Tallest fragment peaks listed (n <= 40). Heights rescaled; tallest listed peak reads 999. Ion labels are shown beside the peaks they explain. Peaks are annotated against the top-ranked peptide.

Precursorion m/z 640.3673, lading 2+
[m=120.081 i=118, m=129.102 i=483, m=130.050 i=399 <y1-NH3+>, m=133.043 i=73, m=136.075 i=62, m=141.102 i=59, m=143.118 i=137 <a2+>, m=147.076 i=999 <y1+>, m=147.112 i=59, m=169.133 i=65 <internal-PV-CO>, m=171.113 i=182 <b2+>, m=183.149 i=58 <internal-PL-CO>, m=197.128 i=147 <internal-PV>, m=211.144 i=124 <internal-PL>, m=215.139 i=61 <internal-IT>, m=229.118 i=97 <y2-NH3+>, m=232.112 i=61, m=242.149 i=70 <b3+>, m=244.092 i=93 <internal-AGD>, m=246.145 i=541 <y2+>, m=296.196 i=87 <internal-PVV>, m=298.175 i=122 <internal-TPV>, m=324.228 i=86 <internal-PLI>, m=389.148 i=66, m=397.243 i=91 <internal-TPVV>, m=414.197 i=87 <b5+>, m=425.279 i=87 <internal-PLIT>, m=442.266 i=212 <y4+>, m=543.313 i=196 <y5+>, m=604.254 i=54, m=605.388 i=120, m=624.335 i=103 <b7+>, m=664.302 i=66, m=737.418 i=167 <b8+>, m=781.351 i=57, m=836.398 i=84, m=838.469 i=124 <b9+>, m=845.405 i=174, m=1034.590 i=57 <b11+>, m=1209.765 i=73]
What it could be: {"GLAGDPLITPVVQ": "99%"}
Elemental formula: C58H98N14O18; Precursor error: +1.3 ppm; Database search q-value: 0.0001; From protein: Glyoxylate reductase/hydroxypyruvate reductase (PSYICH_LOCUS36, A0A9P0CG54); Location: 309-321; Species: Psylliodes chrysocephalus; Precursor neutral mass: 1278.720 Da; Order not shown by the fragments: G1-L2, G4-D5, P6-L7, P10-V11

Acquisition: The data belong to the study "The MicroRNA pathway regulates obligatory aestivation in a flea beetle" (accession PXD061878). Origin (species): Psylliodes chrysocephalus. Digestion: trypsin. Instrument = Q Exactive; fragmentation = HCD.